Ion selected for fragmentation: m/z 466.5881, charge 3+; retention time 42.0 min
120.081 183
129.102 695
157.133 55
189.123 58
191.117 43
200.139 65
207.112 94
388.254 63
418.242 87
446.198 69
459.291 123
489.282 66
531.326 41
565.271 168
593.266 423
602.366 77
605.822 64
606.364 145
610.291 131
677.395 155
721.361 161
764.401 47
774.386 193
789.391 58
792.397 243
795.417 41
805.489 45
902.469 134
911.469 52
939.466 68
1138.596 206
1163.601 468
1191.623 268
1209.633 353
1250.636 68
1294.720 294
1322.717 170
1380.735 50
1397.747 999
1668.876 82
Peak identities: 120.081 immonium F, 189.123 y2+, 200.139 int. KA, 388.254 y4+, 418.242 int. KAFA, 446.198 b4+, 459.291 y5+, 565.271 a5+, 593.266 b5+, 606.364 y6+, 677.395 y7+, 721.361 b6+, 764.401 a7+, 774.386 b7-H2O+, 792.397 b7+, 805.489 y8+, 911.469 a8+, 939.466 b8+, 1138.596 b10+, 1191.623 b11-H2O+, 1209.633 b11+, 1294.720 a12+, 1322.717 b12+, 1397.747 prec+
Matches:
1) SRDSFKAFAKALG, 99%
Modified residues: none
Calculated mass: 1396.7463 Da
Precursor mass error: -2.7 ppm
Bond coverage: 9 of 12
From protein: Alpha-1,3-mannosyl-glycoprotein 2-beta-N-acetylglucosaminyltransferase (MGAT1, Q5E9I4)
Species: Bos taurus

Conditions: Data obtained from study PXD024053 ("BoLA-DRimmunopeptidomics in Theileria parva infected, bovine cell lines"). The origin of the sample is Bos taurus. Measurement was carried out with no protease digestion.